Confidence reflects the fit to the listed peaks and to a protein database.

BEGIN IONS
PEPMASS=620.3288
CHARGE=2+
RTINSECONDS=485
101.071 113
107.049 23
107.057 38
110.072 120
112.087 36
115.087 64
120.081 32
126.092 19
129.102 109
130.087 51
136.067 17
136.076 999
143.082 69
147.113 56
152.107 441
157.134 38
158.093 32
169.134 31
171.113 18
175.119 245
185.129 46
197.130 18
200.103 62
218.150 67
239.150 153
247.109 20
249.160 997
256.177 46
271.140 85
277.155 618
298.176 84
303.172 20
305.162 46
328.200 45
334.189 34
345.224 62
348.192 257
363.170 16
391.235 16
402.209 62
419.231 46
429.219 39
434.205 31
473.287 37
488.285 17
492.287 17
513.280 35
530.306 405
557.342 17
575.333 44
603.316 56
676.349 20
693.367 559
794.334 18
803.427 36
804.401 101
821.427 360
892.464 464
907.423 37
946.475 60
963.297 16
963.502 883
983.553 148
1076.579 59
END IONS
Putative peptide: YLAAQYGQK(+42.01)R 0.90
Monoisotopic mass: 1238.6408 Da; Precursor mass error: +1.8 ppm; Matched intensity: 78%; Bonds covered: 9 of 9; Species: Escherichia coli; Order taken from the database: none
Peaks accounted for: 101.071 is imm Q, 112.087 is imm R-17, 115.087 is AA-28 internal, 126.092 is imm K(ac)-17, 136.076 is imm Y, 143.082 is AA internal, 157.134 is LA-28 internal, 158.093 is y1-17, 175.119 is y1, 185.129 is LA internal, 200.103 is AQ internal, 249.160 is a2, 271.140 is AAQ internal, 277.155 is b2, 328.200 is y2-17, 345.224 is y2, 348.192 is b3, 391.235 is a4, 419.231 is b4, 434.205 is AAQY internal, 473.287 is y3, 513.280 is y4-17, 530.306 is y4, 693.367 is y5, 804.401 is y6-17, 821.427 is y6, 892.464 is y7, 946.475 is y8-17, 963.502 is y8, 1076.579 is y9

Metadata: Sample species: Escherichia coli. Experimental condition: material: whole-cell protein; genotype: wild type; extract: crotonyl-lysine peptide enrichment. Proteins were digested with trypsin. The fragmentation method was HCD, and the measurements were made on Q Exactive.